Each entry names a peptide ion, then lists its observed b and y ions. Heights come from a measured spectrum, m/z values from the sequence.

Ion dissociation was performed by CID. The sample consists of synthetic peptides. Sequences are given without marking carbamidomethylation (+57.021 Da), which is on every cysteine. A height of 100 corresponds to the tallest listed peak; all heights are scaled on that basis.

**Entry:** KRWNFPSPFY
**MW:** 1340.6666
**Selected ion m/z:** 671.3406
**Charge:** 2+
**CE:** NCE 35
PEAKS
285.203 = 7 [b2],
329.150 = 12 [y2],
366.701 = 1 [b5++],
415.227 = 5 [b6++],
426.202 = 71 [y3],
471.283 = 3 [b3],
507.269 = 9 [b8++],
513.234 = 10 [y4],
580.804 = 100 [b9++],
585.326 = 20 [b4],
607.293 = 1 [y9++],
610.287 = 47 [y5],
732.394 = 64 [b5],
757.356 = 15 [y6],
829.447 = 15 [b6],
871.398 = 2 [y7],
916.479 = 53 [b7],
1013.532 = 1 [b8],
1057.478 = 7 [y8],
1160.600 = 2 [b9],
1213.579 = 6 [y9]
END

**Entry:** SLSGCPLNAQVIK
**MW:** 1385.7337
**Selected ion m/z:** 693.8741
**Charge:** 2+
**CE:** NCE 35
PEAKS
201.123 = 1 [b2],
260.197 = 3 [y2],
288.155 = 3 [b3],
336.706 = 1 [y6++],
345.177 = 1 [b4],
359.265 = 3 [y3],
393.248 = 1 [y7++],
441.774 = 4 [y8++],
487.324 = 18 [y4],
505.208 = 12 [b5],
521.789 = 10 [y9++],
550.300 = 3 [y10++],
558.361 = 8 [y5],
593.816 = 39 [y11++],
602.260 = 1 [b6],
650.358 = 1 [y12++],
672.404 = 9 [y6],
715.344 = 2 [b7],
785.488 = 2 [y7],
829.387 = 3 [b8],
882.541 = 100 [y8],
900.424 = 2 [b9],
1028.483 = 2 [b10],
1042.571 = 7 [y9],
1099.593 = 10 [y10],
1127.551 = 4 [b11],
1186.625 = 9 [y11],
1240.635 = 5 [b12],
1299.709 = 1 [y12]
END

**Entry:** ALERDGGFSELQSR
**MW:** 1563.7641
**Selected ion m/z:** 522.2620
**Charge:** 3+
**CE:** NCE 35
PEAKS
175.119 = 14 [y1],
185.128 = 17 [b2],
252.150 = 7 [y4++],
262.151 = 22 [y2],
293.153 = 3 [b5++],
314.171 = 5 [b3],
316.672 = 2 [y5++],
350.175 = 3 [b7++],
360.188 = 25 [y6++],
390.210 = 60 [y3],
423.709 = 26 [b8++],
433.722 = 15 [y7++],
462.233 = 6 [y8++],
467.225 = 28 [b9++],
470.272 = 13 [b4],
490.743 = 21 [y9++],
503.294 = 100 [y4],
531.746 = 31 [b10++],
548.257 = 6 [y10++],
585.299 = 8 [b5],
588.288 = 44 [b11++],
626.307 = 11 [y11++],
632.336 = 22 [y5],
642.321 = 7 [b6],
652.318 = 42 [b12++],
690.829 = 64 [y12++],
699.342 = 15 [b7],
719.368 = 31 [y6],
747.371 = 8 [y13++],
846.410 = 22 [b8],
866.437 = 1 [y7],
933.442 = 5 [b9],
1062.485 = 5 [b10],
1175.569 = 1 [b11]
END

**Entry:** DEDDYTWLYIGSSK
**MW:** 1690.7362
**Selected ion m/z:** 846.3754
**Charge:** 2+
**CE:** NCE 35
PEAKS
245.077 = 2 [b2],
321.177 = 15 [y3],
360.104 = 9 [b3],
378.198 = 40 [y4],
384.219 = 1 [y7++],
475.131 = 12 [b4],
477.258 = 2 [y8++],
491.282 = 36 [y5],
609.314 = 1 [y10++],
638.194 = 26 [b5],
654.346 = 100 [y6],
724.341 = 2 [y12++],
739.242 = 32 [b6],
767.430 = 67 [y7],
925.321 = 26 [b7],
953.509 = 73 [y8],
1038.405 = 52 [b8],
1054.557 = 89 [y9],
1201.468 = 31 [b9],
1217.620 = 21 [y10],
1314.552 = 35 [b10],
1332.647 = 8 [y11],
1371.574 = 18 [b11],
1447.674 = 15 [y12],
1458.606 = 7 [b12],
1545.638 = 1 [b13]
END

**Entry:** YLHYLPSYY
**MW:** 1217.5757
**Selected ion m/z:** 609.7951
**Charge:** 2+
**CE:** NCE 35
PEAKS
182.081 = 16 [y1],
277.155 = 2 [b2],
345.145 = 29 [y2],
394.211 = 1 [b6++],
414.214 = 4 [b3],
432.177 = 2 [y3],
437.727 = 1 [b7++],
471.721 = 1 [y7++],
519.258 = 100 [b8++],
528.263 = 2 [y8++],
529.229 = 86 [y4],
577.277 = 8 [b4],
642.313 = 5 [y5],
690.361 = 92 [b5],
787.414 = 6 [b6],
805.377 = 1 [y6],
874.446 = 33 [b7],
942.436 = 1 [y7],
1037.509 = 83 [b8],
1055.520 = 1 [y8]
END

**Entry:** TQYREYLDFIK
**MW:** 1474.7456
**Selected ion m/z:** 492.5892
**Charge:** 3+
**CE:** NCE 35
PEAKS
147.113 = 1 [y1],
204.136 = 1 [y3++],
230.114 = 7 [b2],
260.197 = 1 [y2],
261.650 = 1 [y4++],
275.143 = 1 [b4++],
318.192 = 1 [y5++],
339.664 = 1 [b5++],
393.177 = 1 [b3],
399.723 = 1 [y6++],
407.265 = 7 [y3],
421.196 = 2 [b6++],
477.738 = 1 [b7++],
522.292 = 5 [y4],
535.251 = 2 [b8++],
542.295 = 4 [y8++],
549.278 = 1 [b4],
608.785 = 1 [b9++],
623.827 = 100 [y9++],
635.376 = 5 [y5],
665.327 = 1 [b10++],
678.321 = 1 [b5],
687.856 = 10 [y10++],
798.440 = 1 [y6],
841.384 = 1 [b6],
927.482 = 1 [y7],
954.468 = 1 [b7],
1069.495 = 1 [b8],
1083.583 = 1 [y8],
1216.563 = 1 [b9]
END

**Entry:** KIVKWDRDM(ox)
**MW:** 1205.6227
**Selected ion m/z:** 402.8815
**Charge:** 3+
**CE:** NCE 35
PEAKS
166.053 = 5 [y1],
171.131 = 1 [b3++],
235.178 = 1 [b4++],
242.186 = 1 [b2],
276.608 = 1 [y4++],
281.080 = 1 [y2],
328.218 = 1 [b5++],
341.255 = 2 [b3],
369.647 = 9 [y5++],
385.732 = 3 [b6++],
433.695 = 11 [y6++],
437.181 = 4 [y3],
463.782 = 1 [b7++],
469.350 = 4 [b4],
483.229 = 47 [y7++],
521.296 = 8 [b8++],
539.771 = 100 [y8++],
552.208 = 9 [y4],
738.288 = 7 [y5],
770.456 = 1 [b6],
866.383 = 2 [y6]
END

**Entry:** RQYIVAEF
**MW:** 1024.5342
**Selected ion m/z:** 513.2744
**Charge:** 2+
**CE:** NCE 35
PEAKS
166.086 = 31 [y1],
281.161 = 1 [b4++],
285.167 = 1 [b2],
295.129 = 14 [y2],
330.695 = 1 [b5++],
366.166 = 30 [y3],
366.214 = 30 [b6++],
430.735 = 97 [b7++],
448.230 = 3 [b3],
465.234 = 16 [y4],
561.314 = 23 [b4],
578.318 = 2 [y5],
660.383 = 52 [b5],
731.420 = 42 [b6],
741.382 = 1 [y6],
860.462 = 100 [b7],
869.440 = 1 [y7]
END